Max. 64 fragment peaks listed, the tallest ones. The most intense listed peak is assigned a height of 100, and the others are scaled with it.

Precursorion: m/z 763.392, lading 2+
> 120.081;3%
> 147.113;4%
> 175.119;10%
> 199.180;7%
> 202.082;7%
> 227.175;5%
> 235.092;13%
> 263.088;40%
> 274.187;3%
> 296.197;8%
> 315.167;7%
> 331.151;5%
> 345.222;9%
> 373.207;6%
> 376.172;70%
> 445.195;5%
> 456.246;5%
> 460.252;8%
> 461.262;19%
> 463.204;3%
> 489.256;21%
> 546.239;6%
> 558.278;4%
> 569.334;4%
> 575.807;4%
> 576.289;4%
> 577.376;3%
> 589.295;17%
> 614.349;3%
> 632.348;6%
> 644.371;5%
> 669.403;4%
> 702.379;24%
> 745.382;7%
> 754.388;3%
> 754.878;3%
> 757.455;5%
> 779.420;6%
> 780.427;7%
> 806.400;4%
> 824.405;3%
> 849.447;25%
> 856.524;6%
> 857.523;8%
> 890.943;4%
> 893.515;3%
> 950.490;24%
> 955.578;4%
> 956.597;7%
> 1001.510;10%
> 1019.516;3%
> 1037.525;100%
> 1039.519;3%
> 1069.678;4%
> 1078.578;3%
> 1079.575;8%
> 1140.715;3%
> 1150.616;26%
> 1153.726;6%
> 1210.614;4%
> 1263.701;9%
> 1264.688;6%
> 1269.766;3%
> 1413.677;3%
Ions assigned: y1 at 175.119; y3 at 345.222; y4 at 460.252; y5 at 589.295; y6 at 702.379; y7 at 849.447; y8 at 950.490; y9 at 1037.525; y10 at 1150.616; y10²⁺ at 575.807; y11 at 1263.701; y11²⁺ at 632.348; b2 at 263.088; b3 at 376.172; b4 at 489.256; b5 at 576.289; b7 at 824.405; y9-H2O at 1019.516; b5-H2O at 558.278; b7-H2O at 806.400; a2 at 235.092; a4 at 461.262; prec-H2O²⁺ at 754.388; prec-NH3²⁺ at 754.878; LI-CO internal at 199.180; LI internal at 227.175; C[+45.9877]LIS internal at 463.204; immonium F at 120.081
Possible identities:
1) LC[+45.9877]LISTFLEDGIR	very high
Mods: methylthio (MMTS) blocking on C2
Monoisotopic mass: 1524.7680 Da
Intensity explained: 72%
Bonds covered: 10 of 12
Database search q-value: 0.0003
Protein: Surfeit locus protein 4 (SURF4, O15260)
Position in protein: 31-43
Taxon: Homo sapiens
Neutral mass: 1524.769 Da

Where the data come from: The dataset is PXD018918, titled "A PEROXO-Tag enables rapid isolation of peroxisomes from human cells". Derived from Homo sapiens. Conditions of this sample: strain: HEK293T; material: whole-cell lysate; extract: none (whole-cell digest); pool: Control-PEROXO and HA-PEROXO cells combined, high pH fractionated. Protein cleavage by trypsin. MS instrument: Q Exactive HF-X.